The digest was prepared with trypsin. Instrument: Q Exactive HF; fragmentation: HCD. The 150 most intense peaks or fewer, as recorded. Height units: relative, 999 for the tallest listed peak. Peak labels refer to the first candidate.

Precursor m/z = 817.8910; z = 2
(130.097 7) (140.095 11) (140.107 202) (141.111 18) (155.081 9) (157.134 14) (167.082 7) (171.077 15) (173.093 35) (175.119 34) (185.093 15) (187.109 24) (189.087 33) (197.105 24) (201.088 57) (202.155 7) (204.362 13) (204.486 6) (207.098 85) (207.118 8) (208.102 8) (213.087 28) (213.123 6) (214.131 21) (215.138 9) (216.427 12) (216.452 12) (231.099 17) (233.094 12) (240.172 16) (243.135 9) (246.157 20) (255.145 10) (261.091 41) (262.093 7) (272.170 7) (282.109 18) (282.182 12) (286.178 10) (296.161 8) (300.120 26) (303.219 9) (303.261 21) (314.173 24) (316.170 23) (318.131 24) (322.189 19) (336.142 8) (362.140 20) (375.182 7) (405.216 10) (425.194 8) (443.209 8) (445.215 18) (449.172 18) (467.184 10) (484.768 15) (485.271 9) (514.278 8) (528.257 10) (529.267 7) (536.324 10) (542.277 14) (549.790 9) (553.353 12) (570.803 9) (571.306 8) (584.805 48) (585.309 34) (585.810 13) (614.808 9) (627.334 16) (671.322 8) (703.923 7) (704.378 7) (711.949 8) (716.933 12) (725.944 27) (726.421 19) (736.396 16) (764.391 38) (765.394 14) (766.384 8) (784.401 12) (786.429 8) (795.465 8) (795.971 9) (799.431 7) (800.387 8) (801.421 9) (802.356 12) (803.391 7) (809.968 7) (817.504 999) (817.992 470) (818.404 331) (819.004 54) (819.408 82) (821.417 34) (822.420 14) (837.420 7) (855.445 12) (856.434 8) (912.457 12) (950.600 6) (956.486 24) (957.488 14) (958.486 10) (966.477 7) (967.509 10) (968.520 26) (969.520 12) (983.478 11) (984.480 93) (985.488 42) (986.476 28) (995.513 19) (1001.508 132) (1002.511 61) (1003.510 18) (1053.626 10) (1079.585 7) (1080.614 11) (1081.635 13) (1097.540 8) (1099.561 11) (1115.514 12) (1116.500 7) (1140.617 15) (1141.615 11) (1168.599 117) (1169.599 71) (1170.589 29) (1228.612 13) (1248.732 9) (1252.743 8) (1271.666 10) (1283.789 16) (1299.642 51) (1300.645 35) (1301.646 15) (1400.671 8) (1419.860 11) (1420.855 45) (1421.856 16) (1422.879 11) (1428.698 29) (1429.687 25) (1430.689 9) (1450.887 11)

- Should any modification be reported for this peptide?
  Yes. What should be reported: propionylation on K5 and propionylation on K9.

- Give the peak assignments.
  173.093 -> a2+; 189.087 -> y2-H2O+; 201.088 -> b2+; 207.098 -> y2+; 208.102 -> y2+ iso1; 286.178 -> a3+; 296.161 -> b3-H2O+; 314.173 -> b3+; 318.131 -> y3-H2O+; 336.142 -> y3+; 362.140 -> internal MET; 405.216 -> internal GYK(prop); 443.209 -> b4+; 445.215 -> internal K(prop)ME; 449.172 -> y4-H2O+; 467.184 -> y4+; 542.277 -> internal K(prop)HGY; 584.805 -> b9++; 585.309 -> b9++ iso1; 585.810 -> b9++ iso2; 627.334 -> b5+; 736.396 -> a6+; 764.391 -> b6+; 765.394 -> b6+ iso1; 821.417 -> b7+; 822.420 -> b7+ iso1; 956.486 -> a8+; 957.488 -> a8+ iso1; 958.486 -> a8+ iso2; 966.477 -> b8-H2O+; 984.480 -> b8+; 985.488 -> b8+ iso1; 1168.599 -> b9+; 1169.599 -> b9+ iso1; 1299.642 -> b10+; 1300.645 -> b10+ iso1; 1301.646 -> b10+ iso2; 1428.698 -> b11+

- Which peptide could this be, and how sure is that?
  AELEK(prop)HGYK(prop)METS - very likely